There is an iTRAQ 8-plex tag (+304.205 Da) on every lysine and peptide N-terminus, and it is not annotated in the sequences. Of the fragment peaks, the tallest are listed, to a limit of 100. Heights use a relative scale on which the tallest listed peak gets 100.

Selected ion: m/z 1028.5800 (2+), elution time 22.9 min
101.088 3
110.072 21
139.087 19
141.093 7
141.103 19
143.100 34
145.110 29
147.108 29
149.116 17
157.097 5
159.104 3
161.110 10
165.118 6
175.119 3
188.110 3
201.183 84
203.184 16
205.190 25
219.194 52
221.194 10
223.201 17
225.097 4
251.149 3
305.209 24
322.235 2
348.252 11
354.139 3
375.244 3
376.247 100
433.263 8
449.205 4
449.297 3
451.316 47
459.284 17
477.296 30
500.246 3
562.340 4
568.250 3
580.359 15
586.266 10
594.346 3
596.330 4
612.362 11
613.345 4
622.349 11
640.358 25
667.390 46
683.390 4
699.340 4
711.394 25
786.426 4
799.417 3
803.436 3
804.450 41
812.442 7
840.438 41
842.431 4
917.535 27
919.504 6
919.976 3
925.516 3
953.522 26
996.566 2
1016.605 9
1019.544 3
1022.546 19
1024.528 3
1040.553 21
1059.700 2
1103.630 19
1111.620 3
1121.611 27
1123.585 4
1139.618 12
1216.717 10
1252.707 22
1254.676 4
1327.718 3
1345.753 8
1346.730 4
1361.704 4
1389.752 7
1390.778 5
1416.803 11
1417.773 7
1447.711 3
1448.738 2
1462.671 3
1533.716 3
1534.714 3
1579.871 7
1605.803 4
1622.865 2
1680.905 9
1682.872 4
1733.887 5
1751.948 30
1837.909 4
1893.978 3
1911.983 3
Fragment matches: 451.32 [y1], 580.36 [y2], 667.39 [y3], 804.45 [y4], 917.54 [y5], 1016.61 [y6], 1103.63 [y7], 1216.72 [y8], 1345.75 [y9], 1416.80 [y10], 1579.87 [y11], 1680.91 [y12], 376.25 [b1], 477.30 [b2], 640.36 [b3], 711.39 [b4], 840.44 [b5], 953.52 [b6], 1040.55 [b7], 1139.62 [b8], 1252.71 [b9], 1389.75 [b10], 459.28 [b2-H2O], 622.35 [b3-H2O], 1022.55 [b7-H2O], 1121.61 [b8-H2O], 348.25 [a1], 449.30 [a2], 612.36 [a3], 812.44 [a5], 1111.62 [a8], 225.10 [internal-HS], 251.15 [internal-LH], 354.14 [internal-HSE], 110.07 [H immonium], 305.21 [intact tag]
Rank 1: ATYAELSVLHSEK
Chance of being right: 99%
Mods: only the fixed ones; Chemical formula: C78[13C]14H150N22[15N]2O28; Theoretical neutral mass: 2055.1462 Da; Bonds covered: 12 of 12; Precursor neutral mass: 2055.145 Da; Order not fixed by the main ion series: none

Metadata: The sample derives from Acanthochromis polyacanthus. Whole brain proteins from AllPrep flow-through, acetone precipitated, urea lysis, trypsin digestion, Sep-Pak desalting, iTRAQ 8-plex labelling of pooled samples, SCX fractionation into 15 fractions, nanoLC-MS/MS on Q Exactive HF, positive mode, top-10 HCD, three technical replicates. Recorded for this sample: material: whole brain; time: juvenile, 5 weeks old; extract: protein, tryptic peptides, SCX fractionated; mixed channels: control and elevated CO2 (short-term, long-term, inter-generational) for sensitive and tolerant parental phenotypes. enzyme=trypsin. Instrument for these spectra: Q Exactive HF.